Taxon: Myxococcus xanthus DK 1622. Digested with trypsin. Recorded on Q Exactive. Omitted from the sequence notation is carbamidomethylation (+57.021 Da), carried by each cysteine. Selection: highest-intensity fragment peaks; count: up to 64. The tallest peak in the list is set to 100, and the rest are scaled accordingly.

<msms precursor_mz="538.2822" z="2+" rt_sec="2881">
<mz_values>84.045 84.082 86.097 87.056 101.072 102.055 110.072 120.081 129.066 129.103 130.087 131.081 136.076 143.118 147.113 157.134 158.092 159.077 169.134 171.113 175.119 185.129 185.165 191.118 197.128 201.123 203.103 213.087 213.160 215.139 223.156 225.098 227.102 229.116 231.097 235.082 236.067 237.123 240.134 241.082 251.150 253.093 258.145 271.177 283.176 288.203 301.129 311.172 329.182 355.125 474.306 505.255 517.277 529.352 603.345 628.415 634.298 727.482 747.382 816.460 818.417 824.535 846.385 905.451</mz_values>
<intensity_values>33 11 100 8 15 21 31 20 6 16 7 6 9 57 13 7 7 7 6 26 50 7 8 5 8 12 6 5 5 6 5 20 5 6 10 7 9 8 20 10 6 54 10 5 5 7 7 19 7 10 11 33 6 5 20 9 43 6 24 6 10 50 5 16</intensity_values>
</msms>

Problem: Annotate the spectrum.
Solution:
  175.12 y1 +R
  505.26 y5
  634.30 y6 +E
  747.38 y7 +I
  818.42 y8 +A
  905.45 y9 +S
  171.11 b2 +GL
  258.15 b3 +S
  329.18 b4 +A
  158.09 y1-17
  240.13 b3-18
  311.17 b4-18
  143.12 a2
  101.07 GA-28 internal
  129.07 GA internal
  131.08 SA-28 internal
  157.13 AI-28 internal
  159.08 SA internal
  185.13 AI internal
  201.12 LS internal
  84.05 imm(E-18)
  86.10 imm(L/I)
  102.06 imm(E)

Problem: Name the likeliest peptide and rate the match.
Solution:
#1 GLSAIEGAMAR, probability 99%

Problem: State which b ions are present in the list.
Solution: b2, b3 and b4.

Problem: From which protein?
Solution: histidine kinase (cheA4, Q1D8X0), residues 96 to 106.

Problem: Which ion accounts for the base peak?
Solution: Assignment for m/z 86.097: imm(L/I), i.e. the immonium ion of leucine or isoleucine.

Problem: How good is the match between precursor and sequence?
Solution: A theoretical m/z of 538.2819 puts the error at +0.6 ppm.